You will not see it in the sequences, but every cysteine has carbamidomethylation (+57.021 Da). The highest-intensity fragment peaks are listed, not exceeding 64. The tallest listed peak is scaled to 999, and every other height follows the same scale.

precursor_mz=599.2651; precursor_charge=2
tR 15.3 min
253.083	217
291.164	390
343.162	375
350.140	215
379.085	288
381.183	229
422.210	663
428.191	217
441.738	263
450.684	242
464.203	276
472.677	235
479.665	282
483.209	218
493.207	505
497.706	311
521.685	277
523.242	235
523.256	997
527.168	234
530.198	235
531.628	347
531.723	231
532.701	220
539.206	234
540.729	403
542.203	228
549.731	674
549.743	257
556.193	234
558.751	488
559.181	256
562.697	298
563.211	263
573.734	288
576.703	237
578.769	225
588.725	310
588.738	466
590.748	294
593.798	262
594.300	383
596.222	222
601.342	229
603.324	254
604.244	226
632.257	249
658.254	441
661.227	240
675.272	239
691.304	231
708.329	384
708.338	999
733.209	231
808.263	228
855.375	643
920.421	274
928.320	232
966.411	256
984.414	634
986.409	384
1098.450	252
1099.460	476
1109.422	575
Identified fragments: {"291.164": "y3", "343.162": "b3", "422.210": "y4", "428.191": "y8²⁺", "523.256": "y5", "540.729": "y10-H2O²⁺", "549.731": "y10²⁺", "590.748": "prec-NH3²⁺", "594.300": "y6", "604.244": "b5", "658.254": "b6-NH3", "675.272": "b6", "691.304": "y7-NH3", "708.338": "y7", "855.375": "y8", "920.421": "y9-CH4SO", "966.411": "y9-H2O", "984.414": "y9", "1098.450": "y10"}
Best match: VNEM(ox)NATMGSK
Confidence in the match: 0.99
Could also be: none found
Mods: oxidation on M4
Monoisotopic mass: 1196.5166 Da
Error: -0.8 ppm
Matched intensity: 40%
Organism: Candidatus Lokiarchaeum
Neutral mass: 1196.516 Da
Order not fixed by the main ion series: G9-K11

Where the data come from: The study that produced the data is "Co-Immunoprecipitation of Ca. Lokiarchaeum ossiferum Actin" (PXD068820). Biological source: Candidatus Lokiarchaeum ossiferum. Sample details: material: formaldehyde-crosslinked cell lysate; treatment: anti-Lokiactin antibody pull-down; extract: immunoprecipitation, on-bead digest. The digest was prepared with trypsin. Instrument used: timsTOF HT.